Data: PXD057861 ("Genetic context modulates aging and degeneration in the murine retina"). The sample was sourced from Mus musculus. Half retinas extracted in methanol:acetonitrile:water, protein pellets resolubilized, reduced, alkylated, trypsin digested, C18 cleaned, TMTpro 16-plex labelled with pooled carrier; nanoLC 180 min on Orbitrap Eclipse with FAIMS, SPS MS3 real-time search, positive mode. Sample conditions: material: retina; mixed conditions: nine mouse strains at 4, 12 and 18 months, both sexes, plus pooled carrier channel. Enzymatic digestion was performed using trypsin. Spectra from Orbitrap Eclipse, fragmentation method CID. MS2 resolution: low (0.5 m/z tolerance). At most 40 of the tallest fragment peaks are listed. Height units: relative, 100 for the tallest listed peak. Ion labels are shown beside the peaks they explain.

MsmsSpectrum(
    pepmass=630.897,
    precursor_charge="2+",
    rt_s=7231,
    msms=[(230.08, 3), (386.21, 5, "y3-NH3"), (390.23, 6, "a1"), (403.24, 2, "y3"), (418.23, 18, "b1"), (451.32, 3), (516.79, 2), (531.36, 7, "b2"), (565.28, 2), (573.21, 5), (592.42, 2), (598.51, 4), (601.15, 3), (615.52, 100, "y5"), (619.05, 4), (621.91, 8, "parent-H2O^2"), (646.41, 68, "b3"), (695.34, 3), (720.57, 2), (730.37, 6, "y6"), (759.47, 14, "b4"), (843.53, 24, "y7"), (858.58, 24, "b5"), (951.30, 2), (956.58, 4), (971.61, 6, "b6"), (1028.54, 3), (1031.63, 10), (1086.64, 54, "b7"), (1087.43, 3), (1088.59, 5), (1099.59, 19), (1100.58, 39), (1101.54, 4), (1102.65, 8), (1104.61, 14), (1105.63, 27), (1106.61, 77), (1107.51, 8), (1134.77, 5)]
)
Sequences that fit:
* [+304.2071]-IIDLVLDR (0.99)
Modifications: a TMTpro tag on the N-terminus | Molecular formula: C51[13C]7H102N12[15N]2O16 | Matched intensity: 57% | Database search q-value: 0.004 | Termini: one end was not made by the enzyme | Stretches of unproven order: none